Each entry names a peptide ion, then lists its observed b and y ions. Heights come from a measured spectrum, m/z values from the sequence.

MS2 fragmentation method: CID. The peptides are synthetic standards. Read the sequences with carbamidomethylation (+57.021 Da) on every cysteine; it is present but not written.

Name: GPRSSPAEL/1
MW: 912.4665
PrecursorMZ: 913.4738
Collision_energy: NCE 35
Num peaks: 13
261.145 1 y(2)
311.183 10 b(3)
332.182 1 y(3)
398.215 5 b(4)
429.234 17 y(4)
485.247 10 b(5)
516.266 3 y(5)
582.299 1 b(6)
603.298 1 y(6)
653.337 13 b(7)
759.400 28 y(7)
782.379 100 b(8)
856.452 6 y(8)

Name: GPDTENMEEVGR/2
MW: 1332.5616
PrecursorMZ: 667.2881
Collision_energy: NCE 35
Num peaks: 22
232.140 25 y(2)
270.108 14 b(3)
331.209 24 y(3)
371.156 9 b(4)
460.251 38 y(4)
482.214 20 y(8)++
500.199 12 b(5)
532.737 1 y(9)++
589.294 62 y(5)
590.251 16 y(10)++
614.242 5 b(6)
638.777 15 y(11)++
720.334 49 y(6)
745.282 5 b(7)
834.377 100 y(7)
874.325 8 b(8)
963.420 44 y(8)
1003.367 9 b(9)
1064.468 30 y(9)
1102.436 21 b(10)
1159.457 2 b(11)
1179.495 15 y(10)

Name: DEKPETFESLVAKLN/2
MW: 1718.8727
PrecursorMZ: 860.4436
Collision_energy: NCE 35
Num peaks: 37
245.077 1 b(2)
246.145 1 y(2)
373.172 3 b(3)
374.240 9 y(3)
424.195 1 b(7)++
437.256 1 y(8)++
445.277 13 y(4)
470.225 4 b(4)
532.233 1 b(9)++
544.345 7 y(5)
561.314 1 y(10)++
588.775 1 b(10)++
599.267 7 b(5)
625.835 1 y(11)++
638.309 3 b(11)++
657.429 4 y(6)
673.827 3 b(12)++
674.361 8 y(12)++
700.315 5 b(6)
738.409 29 y(13)++
744.461 11 y(7)
794.417 99 b(14)++
802.930 100 y(14)++
847.383 5 b(7)
873.504 5 y(8)
976.426 9 b(8)
1020.572 8 y(9)
1063.458 4 b(9)
1121.620 8 y(10)
1176.542 13 b(10)
1250.663 2 y(11)
1275.610 27 b(11)
1346.647 27 b(12)
1347.715 79 y(12)
1474.742 8 b(13)
1475.810 5 y(13)
1587.826 1 b(14)

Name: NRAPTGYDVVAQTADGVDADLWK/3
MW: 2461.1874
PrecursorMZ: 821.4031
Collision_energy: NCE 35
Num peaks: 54
270.648 1 b(5)++
271.151 2 b(2)
281.155 1 y(4)++
299.159 6 b(6)++
333.192 16 y(2)
342.188 6 b(3)
374.187 4 y(6)++
438.204 2 b(8)++
446.276 11 y(3)
452.232 4 y(8)++
487.738 7 b(9)++
537.272 27 b(10)++
545.264 4 y(10)++
561.303 32 y(4)
572.791 29 b(11)++
595.788 7 y(11)++
597.310 4 b(6)
632.340 19 y(5)
636.820 24 b(12)++
659.817 11 y(12)++
687.344 65 b(13)++
695.336 8 y(13)++
722.863 95 b(14)++
747.367 75 y(6)
760.374 10 b(7)
780.376 82 b(15)++
846.436 16 y(7)
858.421 100 b(17)++
875.401 9 b(8)
903.457 44 y(8)
915.935 29 b(18)++
933.449 11 y(17)++
951.453 47 b(19)++
961.960 16 y(18)++
974.469 25 b(9)
1008.966 46 b(20)++
1012.484 14 y(19)++
1018.484 91 y(9)
1061.010 16 y(20)++
1065.509 68 b(21)++
1073.537 36 b(10)
1089.521 46 y(10)
1096.529 22 y(21)++
1144.575 27 b(11)
1158.548 87 b(22)++
1174.579 12 y(22)++
1190.569 25 y(11)
1272.633 5 b(12)
1318.627 10 y(12)
1373.681 5 b(13)
1389.664 8 y(13)
1444.718 1 b(14)
1488.733 1 y(14)
1616.766 2 b(16)